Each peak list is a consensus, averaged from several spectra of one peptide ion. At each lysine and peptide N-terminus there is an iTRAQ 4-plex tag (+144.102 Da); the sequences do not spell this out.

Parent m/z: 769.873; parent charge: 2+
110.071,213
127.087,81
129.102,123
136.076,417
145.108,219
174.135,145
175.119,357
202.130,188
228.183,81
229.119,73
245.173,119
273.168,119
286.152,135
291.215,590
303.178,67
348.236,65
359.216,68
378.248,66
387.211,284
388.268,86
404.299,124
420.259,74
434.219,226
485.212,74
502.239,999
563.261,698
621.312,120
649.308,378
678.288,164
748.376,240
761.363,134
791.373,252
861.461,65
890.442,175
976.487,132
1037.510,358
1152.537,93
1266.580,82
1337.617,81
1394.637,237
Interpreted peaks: 175.119: y1 +R | 303.178: y2 +Q | 434.219: y3 +M | 563.261: y4 +E | 678.288: y5 +D | 791.373: y6 +L | 890.442: y7 +V | 1037.510: y8 +F | 1152.537: y9 +D | 1266.580: y10 +N | 1337.617: y11 +A | 202.130: b1 +G | 273.168: b2 +A | 387.211: b3 +N | 502.239: b4 +D | 649.308: b5 +F | 748.376: b6 +V | 861.461: b7 +L | 976.487: b8 +D | 286.152: y2-NH3 | 485.212: b4-NH3 | 174.135: a1 | 245.173: a2 | 359.216: a3 | 621.312: a5 | 761.363: prec-NH3^2 | 229.119: internal LD | 145.108: tag ion
Rank 1: GANDFVLDEMQR
Estimated probability: 99%
Modifications: only the fixed ones
Formula: C62[13C]3H103N18[15N]O22S
Monoisotopic mass: 1537.7317 Da
Explained intensity: 74%
Bonds covered: 11 of 11
Order taken from the database: none

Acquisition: The sample comes from Plasmodium falciparum. Tandem mass spectra were obtained by HCD.